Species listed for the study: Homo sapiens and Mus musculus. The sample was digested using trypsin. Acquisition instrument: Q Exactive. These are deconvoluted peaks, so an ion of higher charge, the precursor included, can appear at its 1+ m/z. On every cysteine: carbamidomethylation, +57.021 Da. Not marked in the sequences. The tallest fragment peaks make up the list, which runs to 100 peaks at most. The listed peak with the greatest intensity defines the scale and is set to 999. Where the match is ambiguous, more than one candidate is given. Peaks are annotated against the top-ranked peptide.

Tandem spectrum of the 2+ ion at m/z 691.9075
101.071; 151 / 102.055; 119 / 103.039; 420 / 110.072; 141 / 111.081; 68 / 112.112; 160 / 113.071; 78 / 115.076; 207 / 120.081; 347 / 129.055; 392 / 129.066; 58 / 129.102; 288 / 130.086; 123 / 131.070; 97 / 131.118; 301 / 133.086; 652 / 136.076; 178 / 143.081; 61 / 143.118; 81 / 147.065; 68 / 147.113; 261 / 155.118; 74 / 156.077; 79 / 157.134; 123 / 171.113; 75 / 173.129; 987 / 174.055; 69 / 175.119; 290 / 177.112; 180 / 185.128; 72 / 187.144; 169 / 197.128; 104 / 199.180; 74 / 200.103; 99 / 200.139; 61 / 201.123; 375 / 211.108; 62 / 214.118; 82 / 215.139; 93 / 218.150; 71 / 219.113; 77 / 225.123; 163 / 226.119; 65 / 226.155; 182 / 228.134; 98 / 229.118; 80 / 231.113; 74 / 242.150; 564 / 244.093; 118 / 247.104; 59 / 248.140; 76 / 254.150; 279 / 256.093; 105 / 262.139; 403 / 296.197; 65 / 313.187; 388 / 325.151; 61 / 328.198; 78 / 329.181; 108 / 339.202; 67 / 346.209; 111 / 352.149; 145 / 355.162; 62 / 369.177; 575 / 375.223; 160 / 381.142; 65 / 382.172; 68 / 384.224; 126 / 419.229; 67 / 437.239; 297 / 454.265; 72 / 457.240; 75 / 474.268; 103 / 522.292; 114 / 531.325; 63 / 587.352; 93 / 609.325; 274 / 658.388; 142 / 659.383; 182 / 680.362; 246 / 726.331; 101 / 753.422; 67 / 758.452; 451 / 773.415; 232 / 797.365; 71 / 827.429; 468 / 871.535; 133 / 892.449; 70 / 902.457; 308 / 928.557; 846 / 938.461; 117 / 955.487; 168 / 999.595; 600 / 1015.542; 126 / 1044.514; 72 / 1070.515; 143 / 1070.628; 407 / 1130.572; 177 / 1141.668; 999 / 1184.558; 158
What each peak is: 175.119: y1 +R; 531.325: y5; 659.383: y6 +Q; 758.452: y7 +V; 871.535: y8 +I; 928.557: y9 +G; 999.595: y10 +A; 1070.628: y11 +A; 1141.668: y12 +A; 242.150: b2 +LQ; 313.187: b3 +A; 384.224: b4 +A; 225.123: b2-NH3; 200.103: AAG internal; 214.118: AAA internal; 329.181: VQT internal; 101.071: imm(Q)
Candidates, best first:
1. LQAAAGIVQTALAR | 0.99
Modified residues: none
Monoisotopic mass: 1381.8041 Da
Precursor error: -2.7 ppm
Share of listed intensity explained: 29%
Backbone bonds with an ion: 9 of 13
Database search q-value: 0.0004
Protein match: Proline rich basic protein 1 (Prob1, A0A087WR45)
Position in protein: 242-255
Species: Mus musculus
Residues the ladder does not order: L1-Q2, T10-A13